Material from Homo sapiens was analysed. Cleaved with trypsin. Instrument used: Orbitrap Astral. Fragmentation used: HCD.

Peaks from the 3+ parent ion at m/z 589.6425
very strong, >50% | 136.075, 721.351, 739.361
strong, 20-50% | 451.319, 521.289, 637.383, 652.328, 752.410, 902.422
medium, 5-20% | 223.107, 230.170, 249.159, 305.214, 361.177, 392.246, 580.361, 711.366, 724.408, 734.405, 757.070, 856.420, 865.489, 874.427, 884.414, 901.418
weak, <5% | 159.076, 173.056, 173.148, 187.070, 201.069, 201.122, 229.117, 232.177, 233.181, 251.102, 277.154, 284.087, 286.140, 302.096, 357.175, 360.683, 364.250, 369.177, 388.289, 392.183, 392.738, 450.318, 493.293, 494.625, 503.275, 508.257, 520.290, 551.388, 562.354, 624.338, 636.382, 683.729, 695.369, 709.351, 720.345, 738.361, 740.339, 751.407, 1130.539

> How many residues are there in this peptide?
Its length is 10 residues.

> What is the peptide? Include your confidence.
1) [+304.2071]-SEMSYIDGEK[+304.2071] [99%]

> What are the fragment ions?
136.075 Y immonium | 159.076 GE-CO internal | 173.056 DG internal | 187.070 GE internal | 201.122 ID-CO internal | 223.107 SY-CO internal | 229.117 ID internal | 249.159 YI-CO internal | 251.102 SY internal | 277.154 YI internal | 284.087 DGE-H2O internal | 286.140 IDG internal | 302.096 DGE internal | 305.214 intact tag | 364.250 a1 | 392.183 YID internal | 392.246 b1 | 451.319 y1 | 493.293 a2 | 503.275 b2-H2O | 521.289 b2 | 562.354 y2-H2O | 580.361 y2 | 624.338 a3 | 637.383 y3 | 652.328 b3 | 711.366 a4 | 721.351 b4-H2O | 734.405 y4-H2O | 739.361 b4 | 752.410 y4 | 865.489 y5 | 874.427 a5 | 884.414 b5-H2O | 902.422 b5 | 1130.539 b7

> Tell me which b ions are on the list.
b1, b2, b3, b4, b5 and b7.

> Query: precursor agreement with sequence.
Error +0.2 ppm vs. calculated m/z 589.6424.